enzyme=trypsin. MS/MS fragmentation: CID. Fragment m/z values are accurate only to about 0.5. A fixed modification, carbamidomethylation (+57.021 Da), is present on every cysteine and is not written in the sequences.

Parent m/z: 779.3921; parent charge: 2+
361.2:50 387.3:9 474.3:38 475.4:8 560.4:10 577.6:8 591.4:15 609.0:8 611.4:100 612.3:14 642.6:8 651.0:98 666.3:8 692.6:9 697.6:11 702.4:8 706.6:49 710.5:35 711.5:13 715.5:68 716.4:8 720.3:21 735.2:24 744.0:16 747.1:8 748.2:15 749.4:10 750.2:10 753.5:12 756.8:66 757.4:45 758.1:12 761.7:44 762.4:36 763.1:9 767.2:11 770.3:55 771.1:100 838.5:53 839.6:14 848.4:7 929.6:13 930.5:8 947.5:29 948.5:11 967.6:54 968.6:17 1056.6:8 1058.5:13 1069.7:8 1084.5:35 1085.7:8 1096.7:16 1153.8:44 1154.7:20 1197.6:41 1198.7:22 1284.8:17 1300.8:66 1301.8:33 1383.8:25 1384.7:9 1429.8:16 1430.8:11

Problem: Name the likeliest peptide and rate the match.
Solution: KEFGEEQVHIWR [99%]

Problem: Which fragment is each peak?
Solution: 611.4 (y4) | 651.0 (y10(2+)) | 715.5 (y11(2+)) | 1300.8 (y10) | 770.3 (parent-H2O(2+)) | 967.6 (y7) | 838.5 (y6) | 361.2 (y2) | 1153.8 (y9) | 1197.6 (b10) | 474.3 (y3) | 1084.5 (b9) | 710.5 (y5) | 1301.8 (y10 M+1) | 947.5 (b8) | 1383.8 (b11) | 1198.7 (b10 M+1) | 720.3 (b6) | 1154.7 (y9 M+1) | 968.6 (y7 M+1) | 1429.8 (y11) | 1096.7 (y8) | 591.4 (b5) | 839.6 (y6 M+1) | 612.3 (y4 M+1) | 711.5 (y5 M+1) | 1430.8 (y11 M+1) | 948.5 (b8 M+1) | 387.3 (b3-H2O) | 1384.7 (b11 M+1) | 702.4 (b6-H2O) | 1085.7 (b9 M+1) | 577.6 (y9(2+)) | 1056.6 (a9) | 475.4 (y3 M+1) | 848.4 (b7)

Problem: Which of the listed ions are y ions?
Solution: y2, y3, y4, y5, y6, y7, y8, y9, y10 and y11.

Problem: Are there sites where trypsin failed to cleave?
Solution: Missed cleavage count: 1; located after K1.

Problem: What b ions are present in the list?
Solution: b5, b6, b7, b8, b9, b10 and b11.

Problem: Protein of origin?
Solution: 2,3-bisphosphoglycerate-dependent phosphoglycerate mutase (gpmA, A6QJQ5), residues 103 to 114.